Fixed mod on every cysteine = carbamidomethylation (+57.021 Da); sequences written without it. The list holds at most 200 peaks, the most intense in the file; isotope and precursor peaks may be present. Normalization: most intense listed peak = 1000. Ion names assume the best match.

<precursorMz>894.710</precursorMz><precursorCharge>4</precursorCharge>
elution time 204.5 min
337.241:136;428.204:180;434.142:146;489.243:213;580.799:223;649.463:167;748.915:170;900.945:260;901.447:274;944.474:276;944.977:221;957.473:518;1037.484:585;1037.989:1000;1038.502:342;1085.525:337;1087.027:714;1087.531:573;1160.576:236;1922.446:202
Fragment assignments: b(8)^2 489.243 | b(10)-NH3^2 580.799 | y(14)^2 900.945 | y(14)^2 iso1 901.447 | y(15)^2 944.474 | y(15)^2 iso1 944.977 | y(7) 957.473 | y(17)^2 1037.484 | y(17)^2 iso1 1037.989 | y(8) 1085.525 | y(18)^2 1087.027 | y(18)^2 iso1 1087.531 | b(10)-NH3 1160.576
Leading candidate: TRFEGLCLLSLLVGESPTELFQQHCVSWLR - 0.60

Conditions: Organism(s): Homo sapiens. The peptides come from proteins digested with trypsin. The peptide ions were fragmented by HCD.